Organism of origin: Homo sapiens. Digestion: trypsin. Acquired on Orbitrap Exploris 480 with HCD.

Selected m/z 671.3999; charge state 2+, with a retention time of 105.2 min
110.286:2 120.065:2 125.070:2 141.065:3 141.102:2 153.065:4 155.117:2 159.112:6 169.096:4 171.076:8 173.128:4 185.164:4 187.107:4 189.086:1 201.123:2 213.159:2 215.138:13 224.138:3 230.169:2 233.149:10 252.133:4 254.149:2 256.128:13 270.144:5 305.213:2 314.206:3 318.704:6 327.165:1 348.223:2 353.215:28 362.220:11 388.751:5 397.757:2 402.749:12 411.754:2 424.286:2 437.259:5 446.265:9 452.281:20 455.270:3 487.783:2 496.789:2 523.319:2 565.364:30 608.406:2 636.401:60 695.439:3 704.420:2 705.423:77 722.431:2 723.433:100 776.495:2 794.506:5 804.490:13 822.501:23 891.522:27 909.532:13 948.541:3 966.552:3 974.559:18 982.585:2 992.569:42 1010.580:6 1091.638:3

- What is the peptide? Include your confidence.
  (tmtpro)-FLASVSTVLT
Estimated probability: 99%

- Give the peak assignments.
  y1 = 120.065, int(SV-CO) = 159.112, int(SV-H2O) = 169.096, int(ST-H2O) = 171.076, int(TV-CO) = 173.128, int(VL-CO) = 185.164, int(SV) = 187.107, int(ST) = 189.086, int(TV) = 201.123, int(VL) = 213.159, y2-H2O = 215.138, y2 = 233.149, tag ion = 305.213, y3-H2O = 314.206, a1 = 424.286, b1 = 452.281, b2 = 565.364, a3 = 608.406, b3 = 636.401, a4 = 695.439, b4-H2O = 705.423, b4 = 723.433, a5 = 794.506, b5-H2O = 804.490, b5 = 822.501, b6-H2O = 891.522, b6 = 909.532, a7 = 982.585, b7-H2O = 992.569, b7 = 1010.580, b8-H2O = 1091.638